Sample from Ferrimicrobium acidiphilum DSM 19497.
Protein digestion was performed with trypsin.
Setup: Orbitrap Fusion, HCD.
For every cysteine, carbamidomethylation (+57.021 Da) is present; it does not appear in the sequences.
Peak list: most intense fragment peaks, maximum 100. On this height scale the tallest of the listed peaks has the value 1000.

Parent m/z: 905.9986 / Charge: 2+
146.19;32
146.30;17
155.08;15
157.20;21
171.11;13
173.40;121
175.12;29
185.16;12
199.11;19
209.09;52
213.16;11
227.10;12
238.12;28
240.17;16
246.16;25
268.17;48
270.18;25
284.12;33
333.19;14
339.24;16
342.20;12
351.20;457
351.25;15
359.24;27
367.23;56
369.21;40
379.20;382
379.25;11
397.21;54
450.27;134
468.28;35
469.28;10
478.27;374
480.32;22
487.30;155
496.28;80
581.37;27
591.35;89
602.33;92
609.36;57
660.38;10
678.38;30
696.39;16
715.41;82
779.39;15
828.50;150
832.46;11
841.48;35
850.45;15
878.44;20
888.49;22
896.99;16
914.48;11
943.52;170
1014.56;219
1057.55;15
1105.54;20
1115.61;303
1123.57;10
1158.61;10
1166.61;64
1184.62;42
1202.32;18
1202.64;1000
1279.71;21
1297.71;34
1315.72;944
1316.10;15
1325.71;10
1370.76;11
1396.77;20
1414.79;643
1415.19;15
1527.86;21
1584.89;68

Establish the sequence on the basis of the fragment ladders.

The precursor, m/z 905.9986 with charge state 2+, has neutral mass 1809.983 Da.

In the y series, reading runs from the C-terminus and begins at water plus a proton (19.018):
y1 175.12: +156.10 = R
y2 246.16: +71.04 = A
y3 359.24: +113.08 = L/I
y4 487.30: +128.06 = Q
y5 602.33: +115.03 = D
y6 715.41: +113.08 = L/I
y7 828.50: +113.09 = L/I
y8 943.52: +115.02 = D
y9 1014.56: +71.04 = A
y10 1115.61: +101.05 = T
y11 1202.64: +87.03 = S
y12 1315.72: +113.08 = L/I
y13 1414.79: +99.07 = V
y14 1527.86: +113.07 = L/I
y15 1584.89: +57.03 = G
From the end of the y ladder to the whole peptide (MH+): 226.10 = maybe E + P; order not shown

The b series goes from the N-terminus, and its starting value is a proton (1.007):
b2 227.10: +226.09 = maybe E + P; order not shown
b3 284.12: +57.02 = G
b4 397.21: +113.09 = L/I
b5 496.28: +99.07 = V
b6 609.36: +113.08 = L/I
b7 696.39: +87.03 = S

Sequence with mass gaps: (226.09 Da)GLVLSTADLLDQLAR. Read L as L or I.

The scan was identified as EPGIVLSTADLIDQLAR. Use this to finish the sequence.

EP accounts for the 226.09 gap (calc. 226.095).
Total: 1809.984 Da calculated, 1809.983 Da from the precursor.

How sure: near certain, 99%
What each peak is: {"175.12": "y1", "246.16": "y2", "359.24": "y3", "487.30": "y4", "602.33": "y5", "715.41": "y6", "828.50": "y7", "943.52": "y8", "1014.56": "y9", "1115.61": "y10", "1202.64": "y11", "1315.72": "y12", "1414.79": "y13", "1527.86": "y14", "1584.89": "y15", "841.48": "y16 2+", "227.10": "b2", "284.12": "b3", "397.21": "b4", "496.28": "b5", "609.36": "b6", "696.39": "b7", "1184.62": "y11-H2O", "1297.71": "y12-H2O", "1396.77": "y13-H2O", "209.09": "b2-H2O", "379.20": "b4-H2O", "478.27": "b5-H2O", "591.35": "b6-H2O", "678.38": "b7-H2O", "199.11": "a2", "369.21": "a4", "468.28": "a5", "581.37": "a6", "896.99": "precursor-H2O 2+", "155.08": "PG internal", "171.11": "GI internal", "185.16": "IV-CO internal", "213.16": "IV internal", "268.17": "PGI internal", "270.18": "GIV internal", "342.20": "DLI internal", "367.23": "PGIV internal", "480.32": "PGIVL internal"}